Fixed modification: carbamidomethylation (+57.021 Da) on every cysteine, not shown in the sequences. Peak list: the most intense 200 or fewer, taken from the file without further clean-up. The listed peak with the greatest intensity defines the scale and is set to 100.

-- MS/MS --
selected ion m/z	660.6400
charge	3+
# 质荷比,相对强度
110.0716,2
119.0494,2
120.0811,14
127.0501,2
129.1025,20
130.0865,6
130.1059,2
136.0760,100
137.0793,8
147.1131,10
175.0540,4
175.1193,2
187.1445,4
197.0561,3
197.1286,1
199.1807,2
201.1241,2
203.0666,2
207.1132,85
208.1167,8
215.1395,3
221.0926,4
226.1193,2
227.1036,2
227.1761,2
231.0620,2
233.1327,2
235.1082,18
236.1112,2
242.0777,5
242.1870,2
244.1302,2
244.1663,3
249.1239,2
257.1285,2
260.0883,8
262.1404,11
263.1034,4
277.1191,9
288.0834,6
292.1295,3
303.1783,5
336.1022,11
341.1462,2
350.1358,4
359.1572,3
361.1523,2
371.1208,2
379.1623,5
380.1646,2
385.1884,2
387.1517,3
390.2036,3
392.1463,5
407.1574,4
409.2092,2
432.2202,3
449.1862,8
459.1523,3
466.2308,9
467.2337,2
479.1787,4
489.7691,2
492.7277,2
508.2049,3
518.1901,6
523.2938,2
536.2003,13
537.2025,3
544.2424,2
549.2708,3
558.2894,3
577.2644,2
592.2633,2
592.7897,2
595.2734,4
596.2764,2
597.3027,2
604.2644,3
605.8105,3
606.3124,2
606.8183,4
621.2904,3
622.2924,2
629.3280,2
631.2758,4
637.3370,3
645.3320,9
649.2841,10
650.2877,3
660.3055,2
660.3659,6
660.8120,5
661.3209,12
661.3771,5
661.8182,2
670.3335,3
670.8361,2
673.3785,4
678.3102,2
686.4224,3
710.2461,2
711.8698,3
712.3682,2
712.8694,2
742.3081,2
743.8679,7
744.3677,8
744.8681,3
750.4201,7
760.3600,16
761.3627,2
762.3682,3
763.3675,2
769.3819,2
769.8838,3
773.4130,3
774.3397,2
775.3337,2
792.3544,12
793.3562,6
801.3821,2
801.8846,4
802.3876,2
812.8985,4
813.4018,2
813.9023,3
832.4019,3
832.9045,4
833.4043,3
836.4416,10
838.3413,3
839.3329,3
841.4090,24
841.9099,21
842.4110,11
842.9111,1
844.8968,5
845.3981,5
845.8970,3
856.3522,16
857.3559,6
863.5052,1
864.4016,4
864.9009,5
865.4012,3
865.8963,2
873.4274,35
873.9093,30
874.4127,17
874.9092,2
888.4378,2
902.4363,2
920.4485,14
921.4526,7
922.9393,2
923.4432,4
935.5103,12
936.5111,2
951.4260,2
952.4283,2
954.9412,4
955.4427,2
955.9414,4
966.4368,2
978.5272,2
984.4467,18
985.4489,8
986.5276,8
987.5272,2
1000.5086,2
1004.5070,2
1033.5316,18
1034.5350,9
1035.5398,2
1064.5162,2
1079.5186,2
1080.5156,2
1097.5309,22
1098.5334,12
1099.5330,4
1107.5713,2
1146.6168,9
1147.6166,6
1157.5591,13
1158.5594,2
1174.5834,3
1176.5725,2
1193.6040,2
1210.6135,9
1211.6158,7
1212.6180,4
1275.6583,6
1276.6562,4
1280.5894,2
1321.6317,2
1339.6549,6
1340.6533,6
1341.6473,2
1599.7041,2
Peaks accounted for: [(120.0811, "imm F"), (129.1025, "y1-H2O"), (130.0865, "y1-NH3"), (130.1059, "y1-H2O M+1"), (136.0760, "imm Y"), (137.0793, "imm Y M+1"), (147.1131, "y1"), (199.1807, "internal IL-CO"), (203.0666, "internal SD"), (207.1132, "a2"), (208.1167, "a2 M+1"), (221.0926, "internal YG"), (227.1761, "internal IL"), (235.1082, "b2"), (236.1112, "b2 M+1"), (242.0777, "internal GSD-H2O"), (242.1870, "internal LK"), (244.1302, "y2-H2O"), (249.1239, "internal FE-CO"), (260.0883, "internal GSD"), (262.1404, "y2"), (263.1034, "internal DF"), (277.1191, "internal FE"), (292.1295, "b3"), (350.1358, "internal SDF"), (361.1523, "b4-H2O"), (379.1623, "b4"), (380.1646, "b4 M+1"), (390.2036, "internal FEI"), (392.1463, "internal DFE"), (407.1574, "internal GSDF"), (409.2092, "y3"), (466.2308, "y4"), (467.2337, "y4 M+1"), (479.1787, "internal SDFE"), (492.7277, "y8++"), (549.2708, "y9++"), (577.2644, "y5-H2O"), (595.2734, "y5"), (596.2764, "y5 M+1"), (597.3027, "y10-NH3++"), (605.8105, "y10++"), (606.3124, "y10++ M+1"), (670.3335, "y11++"), (670.8361, "y11++ M+1"), (678.3102, "y6-CH4SO"), (711.8698, "y12-CH4SO++"), (712.3682, "y12-CH4SO++ M+1"), (712.8694, "y12-CH4SO++ M+2"), (742.3081, "y6"), (743.8679, "y12++"), (744.3677, "y12++ M+1"), (744.8681, "y12++ M+2"), (769.3819, "y13-CH4SO++"), (769.8838, "y13-CH4SO++ M+1"), (792.3544, "y7-CH4SO"), (793.3562, "y7-CH4SO M+1"), (801.3821, "y13++"), (801.8846, "y13++ M+1"), (802.3876, "y13++ M+2"), (812.8985, "y14-CH4SO++"), (813.4018, "y14-CH4SO++ M+1"), (813.9023, "y14-CH4SO++ M+2"), (838.3413, "y7-H2O"), (839.3329, "y7-NH3"), (844.8968, "y14++"), (845.3981, "y14++ M+1"), (845.8970, "y14++ M+2"), (856.3522, "y7"), (857.3559, "y7 M+1"), (864.4016, "y15-H2O++"), (864.9009, "y15-NH3++"), (865.4012, "y15-NH3++ M+1"), (865.8963, "y15-NH3++ M+2"), (920.4485, "y8-CH4SO"), (921.4526, "y8-CH4SO M+1"), (922.9393, "y16-CH4SO++"), (923.4432, "y16-CH4SO++ M+1"), (954.9412, "y16++"), (955.4427, "y16++ M+1"), (955.9414, "y16++ M+2"), (966.4368, "y8-H2O"), (984.4467, "y8"), (985.4489, "y8 M+1"), (1033.5316, "y9-CH4SO"), (1034.5350, "y9-CH4SO M+1"), (1035.5398, "y9-CH4SO M+2"), (1079.5186, "y9-H2O"), (1080.5156, "y9-H2O M+1"), (1097.5309, "y9"), (1098.5334, "y9 M+1"), (1099.5330, "y9 M+2"), (1146.6168, "y10-CH4SO"), (1147.6166, "y10-CH4SO M+1"), (1210.6135, "y10"), (1211.6158, "y10 M+1"), (1212.6180, "y10 M+2"), (1275.6583, "y11-CH4SO"), (1276.6562, "y11-CH4SO M+1"), (1321.6317, "b12-CH4SO"), (1339.6549, "y11"), (1340.6533, "y11 M+1"), (1341.6473, "y11 M+2")]
Call: AYGSDFEILKNM[Oxidation]EGFDK (0.99)
Mods: oxidation on M12
Monoisotopic mass: 1978.8982 Da
Bond coverage: 16 of 16
Precursor neutral mass: 1978.898 Da

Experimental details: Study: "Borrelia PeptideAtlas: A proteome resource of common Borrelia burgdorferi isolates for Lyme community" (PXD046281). Sample from Borreliella burgdorferi. Sample conditions: run type: fraction series; strain: B31-5A4; extract: total proteome, high pH reversed-phase fractionation; fraction: fraction 2.